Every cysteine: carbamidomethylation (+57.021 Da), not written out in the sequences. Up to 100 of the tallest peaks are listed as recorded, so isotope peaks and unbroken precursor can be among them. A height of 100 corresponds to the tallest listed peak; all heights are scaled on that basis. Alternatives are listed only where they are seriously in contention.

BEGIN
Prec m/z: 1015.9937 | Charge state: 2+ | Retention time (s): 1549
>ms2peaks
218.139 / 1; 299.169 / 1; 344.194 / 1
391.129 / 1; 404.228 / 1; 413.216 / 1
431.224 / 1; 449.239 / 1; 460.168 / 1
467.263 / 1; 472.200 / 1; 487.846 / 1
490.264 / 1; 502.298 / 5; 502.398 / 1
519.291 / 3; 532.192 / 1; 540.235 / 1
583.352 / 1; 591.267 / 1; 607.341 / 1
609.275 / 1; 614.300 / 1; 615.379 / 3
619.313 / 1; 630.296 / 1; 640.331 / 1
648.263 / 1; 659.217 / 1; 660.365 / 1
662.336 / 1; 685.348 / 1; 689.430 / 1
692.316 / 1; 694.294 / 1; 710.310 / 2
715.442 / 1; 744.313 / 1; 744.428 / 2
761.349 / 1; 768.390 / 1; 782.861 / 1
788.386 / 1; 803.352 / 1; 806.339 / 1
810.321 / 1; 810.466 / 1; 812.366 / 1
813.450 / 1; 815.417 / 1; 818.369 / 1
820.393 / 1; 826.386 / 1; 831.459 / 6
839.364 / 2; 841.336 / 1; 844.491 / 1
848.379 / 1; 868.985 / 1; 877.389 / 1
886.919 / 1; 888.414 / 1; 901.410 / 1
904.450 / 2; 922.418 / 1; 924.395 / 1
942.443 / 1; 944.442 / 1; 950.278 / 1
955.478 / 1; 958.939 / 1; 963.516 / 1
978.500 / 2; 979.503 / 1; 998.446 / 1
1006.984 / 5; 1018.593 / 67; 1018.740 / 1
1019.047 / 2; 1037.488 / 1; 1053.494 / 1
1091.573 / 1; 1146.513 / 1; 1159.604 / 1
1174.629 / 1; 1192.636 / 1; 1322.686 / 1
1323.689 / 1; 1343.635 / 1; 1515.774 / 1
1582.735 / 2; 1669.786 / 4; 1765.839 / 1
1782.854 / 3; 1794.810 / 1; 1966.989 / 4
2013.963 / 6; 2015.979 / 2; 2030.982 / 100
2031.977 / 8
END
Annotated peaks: 502.30 y5 | 615.38 y6 | 744.43 y7 | 831.46 y8 | 978.50 y9 | 1091.57 y10 | 1192.64 y11 | 1582.74 y14 | 1669.79 y15 | 1782.85 y16 | 942.44 y17++ | 449.24 b4 | 609.28 b5 | 710.31 b6 | 839.36 b7 | 1053.49 b9 | 813.45 y8-H2O | 1174.63 y11-H2O | 782.86 y14-H2O++ | 826.39 y15-H2O++ | 1765.84 y16-NH3 | 344.19 b3-H2O | 431.22 b4-H2O | 591.27 b5-H2O | 692.32 b6-H2O | 1006.98 prec-H2O++ | 2030.98 prec | 979.50 y9 iso1 | 2031.98 prec iso1
Proposed peptides:
1. FTLSCTETLM(ox)SELGNIAK | high, 99%
PTMs: oxidation on M10; Formula: C86H143N21O31S2; Monoisotopic mass: 2029.9700 Da; Precursor error: +1.4 ppm; Matched intensity: 56%; Bonds covered: 13 of 17; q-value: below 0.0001; Observed mass: 2029.973 Da

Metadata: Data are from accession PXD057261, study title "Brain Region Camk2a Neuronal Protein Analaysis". Sample origin: Mus musculus. Recorded for this sample: extract: BONCAT-labelled protein enrichment (DBCO beads). Proteins were subjected to digestion with trypsin. Instrument of acquisition: timsTOF Pro.